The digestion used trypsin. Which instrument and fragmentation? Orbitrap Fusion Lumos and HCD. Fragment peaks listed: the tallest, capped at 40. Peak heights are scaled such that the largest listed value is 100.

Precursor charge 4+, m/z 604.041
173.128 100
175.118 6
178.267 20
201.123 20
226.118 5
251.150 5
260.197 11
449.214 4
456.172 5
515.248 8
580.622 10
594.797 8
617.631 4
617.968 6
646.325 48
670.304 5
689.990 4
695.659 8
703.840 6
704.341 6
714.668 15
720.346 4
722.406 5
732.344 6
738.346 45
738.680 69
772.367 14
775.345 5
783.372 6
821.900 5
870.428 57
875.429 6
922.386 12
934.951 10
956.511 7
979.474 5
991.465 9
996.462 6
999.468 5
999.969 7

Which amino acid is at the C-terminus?
Arginine [R].

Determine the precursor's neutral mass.
Using (m/z − 1.00728) × 4, the mass is 2412.135 Da.

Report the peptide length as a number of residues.
It has 21 residues.

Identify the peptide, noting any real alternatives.
TVAGSEEPVHDPYRPTIEMER
Confidence: confident

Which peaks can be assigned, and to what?
a2: 173.128
y1: 175.118
b2: 201.123
internal PVHD: 449.214
y12(3+): 515.248
y14(3+): 580.622
y10(2+): 646.325
y17(3+): 695.659
y11(2+): 703.840
y11(2+) isotope: 704.341
y18(3+): 714.668
y19(3+): 738.346
y19(3+) isotope: 738.680
y12(2+): 772.367
y13(2+): 821.900
y7: 875.429
y15(2+): 934.951
y16(2+): 999.468
y16(2+) isotope: 999.969

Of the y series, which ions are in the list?
y1, y7, y10, y11, y12, y13, y14, y15, y16, y17, y18 and y19.

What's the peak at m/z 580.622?
The ion y14(3+) accounts for m/z 580.622: the last 14 residues (PVHDPYRPTIEMER), charge 3+.

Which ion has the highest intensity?
The peak at m/z 173.128 comes from a2, that is, the first 2 residues (TV), charge 1+, minus CO.

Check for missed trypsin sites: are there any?
Missed cleavages: none.